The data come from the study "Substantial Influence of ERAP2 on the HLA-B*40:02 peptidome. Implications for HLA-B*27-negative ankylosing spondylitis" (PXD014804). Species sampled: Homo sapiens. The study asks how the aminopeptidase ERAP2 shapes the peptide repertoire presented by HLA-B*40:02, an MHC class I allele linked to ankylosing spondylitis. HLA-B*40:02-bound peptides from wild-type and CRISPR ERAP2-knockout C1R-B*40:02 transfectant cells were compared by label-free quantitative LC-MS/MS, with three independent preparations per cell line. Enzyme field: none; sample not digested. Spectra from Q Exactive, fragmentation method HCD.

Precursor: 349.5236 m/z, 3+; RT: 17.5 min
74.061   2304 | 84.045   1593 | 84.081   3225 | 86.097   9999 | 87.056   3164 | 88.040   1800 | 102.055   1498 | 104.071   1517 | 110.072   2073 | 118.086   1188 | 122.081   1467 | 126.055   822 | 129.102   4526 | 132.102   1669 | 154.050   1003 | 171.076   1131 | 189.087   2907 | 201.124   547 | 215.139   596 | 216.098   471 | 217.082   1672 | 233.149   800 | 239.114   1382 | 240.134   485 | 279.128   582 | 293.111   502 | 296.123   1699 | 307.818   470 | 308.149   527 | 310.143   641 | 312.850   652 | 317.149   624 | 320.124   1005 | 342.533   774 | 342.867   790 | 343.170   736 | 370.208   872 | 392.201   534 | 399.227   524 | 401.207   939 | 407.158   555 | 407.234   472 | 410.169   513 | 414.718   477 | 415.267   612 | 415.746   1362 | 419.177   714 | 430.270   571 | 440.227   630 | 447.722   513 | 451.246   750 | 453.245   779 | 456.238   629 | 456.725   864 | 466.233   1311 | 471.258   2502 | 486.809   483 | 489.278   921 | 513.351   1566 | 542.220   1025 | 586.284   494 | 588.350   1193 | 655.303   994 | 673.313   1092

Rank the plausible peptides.
1. SENKVRNTV (very high)

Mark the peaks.
74.061 (immonium T) | 84.045 (immonium E-H2O) | 84.081 (immonium K-NH3) | 87.056 (immonium N) | 102.055 (immonium E) | 118.086 (y1) | 189.087 (a2) | 201.124 (y2-H2O) | 217.082 (b2) | 407.234 (y7-NH3²⁺) | 414.718 (b7²⁺) | 415.746 (y7²⁺) | 456.238 (b8-H2O²⁺) | 456.725 (b8-NH3²⁺) | 489.278 (y4) | 588.350 (y5)

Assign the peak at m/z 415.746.
m/z 415.746 represents y7²⁺, namely the last 7 residues (NKVRNTV), charge 2+.